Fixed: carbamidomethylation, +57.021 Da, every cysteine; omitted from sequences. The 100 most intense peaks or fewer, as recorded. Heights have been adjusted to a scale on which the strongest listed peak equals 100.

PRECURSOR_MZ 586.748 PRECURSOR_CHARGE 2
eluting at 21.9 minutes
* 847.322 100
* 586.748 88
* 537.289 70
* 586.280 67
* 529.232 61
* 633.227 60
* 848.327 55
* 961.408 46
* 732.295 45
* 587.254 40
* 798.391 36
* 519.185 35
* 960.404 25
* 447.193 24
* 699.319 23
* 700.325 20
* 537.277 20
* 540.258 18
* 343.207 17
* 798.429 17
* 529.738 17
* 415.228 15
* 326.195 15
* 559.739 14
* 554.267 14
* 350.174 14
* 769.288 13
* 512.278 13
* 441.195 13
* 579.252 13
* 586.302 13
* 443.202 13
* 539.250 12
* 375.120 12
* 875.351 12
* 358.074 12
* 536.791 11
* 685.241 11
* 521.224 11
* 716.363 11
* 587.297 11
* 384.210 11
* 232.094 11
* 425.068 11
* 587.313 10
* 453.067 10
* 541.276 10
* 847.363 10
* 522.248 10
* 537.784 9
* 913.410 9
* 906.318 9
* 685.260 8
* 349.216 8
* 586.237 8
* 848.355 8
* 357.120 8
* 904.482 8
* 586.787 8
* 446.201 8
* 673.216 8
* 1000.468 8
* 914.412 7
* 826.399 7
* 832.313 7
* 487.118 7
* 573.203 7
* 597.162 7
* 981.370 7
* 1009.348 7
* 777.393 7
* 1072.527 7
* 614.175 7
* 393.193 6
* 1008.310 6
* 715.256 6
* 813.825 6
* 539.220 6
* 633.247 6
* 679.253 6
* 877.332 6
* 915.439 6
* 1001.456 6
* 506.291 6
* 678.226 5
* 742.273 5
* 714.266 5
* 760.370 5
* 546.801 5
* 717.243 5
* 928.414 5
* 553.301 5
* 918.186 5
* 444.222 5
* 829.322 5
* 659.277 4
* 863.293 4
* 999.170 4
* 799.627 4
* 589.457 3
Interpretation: DPIDVNY(ph)EK, 99%
Molecular formula: C48H74N11O21P
Calculated mass: 1171.4798 Da
Explained intensity: 36%
Backbone bonds with an ion: 6 of 8
From protein: Poly [ADP-ribose] polymerase 1 (PARP1, P09874)
Organism: Homo sapiens
Precursor neutral mass: 1171.481 Da
Residues the ladder does not order: Y7-K9
Fragment matches: b4 at 441.195, NY(ph)E internal at 487.118, y3 at 519.185, y8(2+) at 529.232, y8(2+) iso1 at 529.738, precursor(2+) at 586.748, precursor(2+) iso1 at 587.254, y4 at 633.227, y5 at 732.295, y6 at 847.322, y6 iso1 at 848.327, y7 at 960.404, b8-NH3 at 1009.348

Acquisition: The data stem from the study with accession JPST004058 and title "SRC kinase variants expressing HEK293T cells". The sample was obtained from Homo sapiens. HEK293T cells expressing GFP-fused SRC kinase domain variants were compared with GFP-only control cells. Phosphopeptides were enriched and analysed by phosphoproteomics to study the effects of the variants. Sample details: strain: HEK293T; material: cell lysate; extract: TiO2 phosphopeptide enrichment. Protein digestion was performed with trypsin.